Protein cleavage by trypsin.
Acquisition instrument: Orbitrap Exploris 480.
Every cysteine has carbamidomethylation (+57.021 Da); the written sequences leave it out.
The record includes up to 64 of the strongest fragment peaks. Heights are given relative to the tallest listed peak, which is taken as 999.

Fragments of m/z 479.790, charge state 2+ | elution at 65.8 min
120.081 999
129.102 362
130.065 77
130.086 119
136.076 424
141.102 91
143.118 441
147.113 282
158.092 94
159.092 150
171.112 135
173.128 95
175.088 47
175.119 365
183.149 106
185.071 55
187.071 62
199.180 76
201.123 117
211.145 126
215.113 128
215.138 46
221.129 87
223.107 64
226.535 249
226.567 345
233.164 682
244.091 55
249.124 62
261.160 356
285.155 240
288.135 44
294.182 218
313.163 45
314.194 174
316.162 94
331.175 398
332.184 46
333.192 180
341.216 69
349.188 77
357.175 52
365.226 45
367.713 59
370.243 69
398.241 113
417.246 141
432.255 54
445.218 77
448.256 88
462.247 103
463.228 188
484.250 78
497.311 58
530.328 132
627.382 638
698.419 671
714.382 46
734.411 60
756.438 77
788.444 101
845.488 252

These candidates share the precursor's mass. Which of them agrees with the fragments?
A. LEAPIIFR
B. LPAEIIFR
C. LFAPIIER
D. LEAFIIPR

C; LFAPIIER. Tally of matched b and y ions: 2 for A, 3 for B, 8 for C and 2 for D.

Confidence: firm
Identified fragments: 120.081 is immonium F; 233.164 is a2; 698.419 is y6; 627.382 is y5; 175.119 is y1; 261.160 is b2; 845.488 is y7; 314.194 is y5++; 417.246 is y3; 530.328 is y4; 211.145 is int PI; 183.149 is int PI-CO; 158.092 is y1-NH3; 316.162 is int FAP